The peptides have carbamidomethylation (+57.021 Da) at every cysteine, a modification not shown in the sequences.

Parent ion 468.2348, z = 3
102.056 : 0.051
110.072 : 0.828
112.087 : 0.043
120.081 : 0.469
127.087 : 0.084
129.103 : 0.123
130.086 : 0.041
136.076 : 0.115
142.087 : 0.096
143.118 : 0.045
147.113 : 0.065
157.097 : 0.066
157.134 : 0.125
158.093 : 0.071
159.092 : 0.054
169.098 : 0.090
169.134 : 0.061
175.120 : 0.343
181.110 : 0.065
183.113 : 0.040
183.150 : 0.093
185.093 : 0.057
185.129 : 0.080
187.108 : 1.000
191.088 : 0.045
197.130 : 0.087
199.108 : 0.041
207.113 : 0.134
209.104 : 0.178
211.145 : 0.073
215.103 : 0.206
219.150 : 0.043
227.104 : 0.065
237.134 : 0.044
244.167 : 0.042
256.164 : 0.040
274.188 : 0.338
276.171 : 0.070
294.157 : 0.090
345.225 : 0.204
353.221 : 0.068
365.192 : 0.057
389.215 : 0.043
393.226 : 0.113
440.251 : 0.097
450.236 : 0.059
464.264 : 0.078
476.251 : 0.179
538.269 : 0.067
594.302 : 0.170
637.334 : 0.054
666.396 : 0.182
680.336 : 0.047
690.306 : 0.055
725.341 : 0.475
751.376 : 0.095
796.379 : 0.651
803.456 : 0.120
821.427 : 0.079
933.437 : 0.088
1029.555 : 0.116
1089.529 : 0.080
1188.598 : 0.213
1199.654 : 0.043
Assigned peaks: y1+ +R = 175.120, y3+ +FA = 393.226, y6+ +GSG = 594.302, y7+ +M = 725.341, y8+ +A = 796.379, y9+ +H = 933.437, y11+ +GV = 1089.529, y12+ +V = 1188.598, b2+ +DV = 215.103, y1-NH3+ = 158.093, a2+ = 187.108, internal VG-CO = 129.103, internal VG = 157.097, internal HA-CO = 181.110, internal HA = 209.104, internal VH = 237.134, internal GVH = 294.157, internal GVHA = 365.192, imm H = 110.072, imm R-NH3 = 112.087, imm F = 120.081
Top candidate: DVVGVHAMGSGFAR (99%)
Modified residues: none | Elemental formula: C60H95N19O18S | Explained intensity: 59% | Backbone bonds with an ion: 8 of 13 | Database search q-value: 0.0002 | Taxon: Streptomyces rimosus | Order not shown by the fragments: D1-V2, G4-V5, G9-G11, F12-A13

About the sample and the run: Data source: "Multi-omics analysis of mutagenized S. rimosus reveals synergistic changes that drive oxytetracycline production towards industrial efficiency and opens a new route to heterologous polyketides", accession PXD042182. The sample was taken from Streptomyces rimosus subsp. rimosus. The sample: material: cells. The digest was prepared with trypsin. Mass spectrometer used: Q Exactive HF. Charge deconvolution was applied to those fragments whose charge was readable.